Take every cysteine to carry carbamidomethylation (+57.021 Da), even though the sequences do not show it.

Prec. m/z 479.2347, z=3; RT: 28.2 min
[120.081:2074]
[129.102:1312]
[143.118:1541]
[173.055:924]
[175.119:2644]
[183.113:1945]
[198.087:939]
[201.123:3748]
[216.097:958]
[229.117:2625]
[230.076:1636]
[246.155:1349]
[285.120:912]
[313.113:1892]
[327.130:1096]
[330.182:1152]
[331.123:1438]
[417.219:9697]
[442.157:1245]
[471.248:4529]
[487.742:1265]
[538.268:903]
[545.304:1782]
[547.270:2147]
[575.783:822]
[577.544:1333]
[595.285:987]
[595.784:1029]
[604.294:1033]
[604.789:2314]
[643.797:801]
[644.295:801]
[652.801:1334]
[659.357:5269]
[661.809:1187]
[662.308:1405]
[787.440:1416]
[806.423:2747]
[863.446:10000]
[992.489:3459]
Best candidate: IDGGTEGFK[+114.0429]GNAR (prob. 99%)
Modifications: a diglycine remnant of ubiquitin on K9; Matched intensity: 73%; Organism: Mus musculus; Measured neutral mass: 1434.682 Da; Peptide ends: one end was not made by the enzyme
Peaks accounted for:
863.446: y7
417.219: y4
659.357: y5
201.123: a2
992.489: y8
806.423: y6
175.119: y1
229.117: b2
547.270: y9²⁺
120.081: immonium F
230.076: DGG internal
331.123: DGGT internal
662.308: y12²⁺ M+1
246.155: y2
652.801: y12-H2O²⁺
487.742: y8-H2O²⁺
661.809: y12²⁺
330.182: y5²⁺
604.294: y11²⁺
595.784: y11-H2O²⁺ M+1
595.285: y11-H2O²⁺
216.097: GGT internal
198.087: GGT-H2O internal
173.055: DG internal
538.268: y9-H2O²⁺
575.783: y10²⁺

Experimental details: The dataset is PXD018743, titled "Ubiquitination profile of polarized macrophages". The sample analysed here came from Mus musculus. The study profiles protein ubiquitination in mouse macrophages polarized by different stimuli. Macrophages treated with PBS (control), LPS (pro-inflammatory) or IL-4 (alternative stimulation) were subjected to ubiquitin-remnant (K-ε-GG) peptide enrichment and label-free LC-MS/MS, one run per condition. The sample: material: macrophages; treatment: lipopolysaccharide; extract: K-ε-GG ubiquitin remnant peptide enrichment. The digestion used trypsin. Fragmentation by HCD; spectra measured on Q Exactive.